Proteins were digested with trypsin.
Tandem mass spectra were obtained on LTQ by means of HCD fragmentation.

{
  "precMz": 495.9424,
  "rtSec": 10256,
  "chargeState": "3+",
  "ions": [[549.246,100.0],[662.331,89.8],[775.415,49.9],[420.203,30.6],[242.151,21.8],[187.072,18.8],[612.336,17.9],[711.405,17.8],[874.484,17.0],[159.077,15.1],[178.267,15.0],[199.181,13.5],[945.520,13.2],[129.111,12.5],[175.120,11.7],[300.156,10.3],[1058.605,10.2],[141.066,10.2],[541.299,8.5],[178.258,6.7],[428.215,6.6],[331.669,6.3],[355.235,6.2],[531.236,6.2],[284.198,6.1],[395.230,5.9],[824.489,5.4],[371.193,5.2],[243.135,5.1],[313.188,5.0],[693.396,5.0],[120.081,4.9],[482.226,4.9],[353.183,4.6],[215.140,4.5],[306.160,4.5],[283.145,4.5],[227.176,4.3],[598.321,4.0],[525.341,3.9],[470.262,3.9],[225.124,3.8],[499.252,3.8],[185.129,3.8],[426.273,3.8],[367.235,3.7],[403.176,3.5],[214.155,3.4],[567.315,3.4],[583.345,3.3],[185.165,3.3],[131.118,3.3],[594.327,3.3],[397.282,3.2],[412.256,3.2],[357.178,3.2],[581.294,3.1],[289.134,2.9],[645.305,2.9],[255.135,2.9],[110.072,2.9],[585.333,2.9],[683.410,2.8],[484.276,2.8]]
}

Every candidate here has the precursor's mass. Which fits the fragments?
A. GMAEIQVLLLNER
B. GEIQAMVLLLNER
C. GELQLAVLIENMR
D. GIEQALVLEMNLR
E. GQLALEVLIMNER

C = GELQLAVLIENMR. Matches among the b and y ions: 1 for A, 6 for B, 17 for C, 12 for D and 10 for E.

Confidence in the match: firm
Assignments: 159.077 is a2 | 175.120 is y1 | 185.129 is int LA | 187.072 is b2 | 199.181 is int LI-CO | 214.155 is int LQ-CO | 215.140 is int EL-CO | 225.124 is int EL-H2O | 227.176 is int LI | 242.151 is int LQ | 243.135 is int EL | 284.198 is int LAV | 289.134 is y2-NH3 | 300.156 is b3 | 306.160 is y2 | 313.188 is int QLA | 331.669 is y5^2 | 353.183 is int ELQ-H2O | 355.235 is int LQL | 357.178 is int IEN | 371.193 is int ELQ | 397.282 is int LAVL | 403.176 is y3-NH3 | 412.256 is int QLAV | 420.203 is y3 | 426.273 is int LQLA | 428.215 is b4 | 470.262 is int LIEN | 484.276 is int ELQL | 531.236 is y4-H2O | 541.299 is b5 | 549.246 is y4 | 594.327 is b6-H2O | 612.336 is b6 | 645.305 is y5-NH3 | 662.331 is y5 | 683.410 is a7 | 693.396 is b7-H2O | 711.405 is b7 | 775.415 is y6 | 824.489 is b8 | 874.484 is y7 | 945.520 is y8 | 1058.605 is y9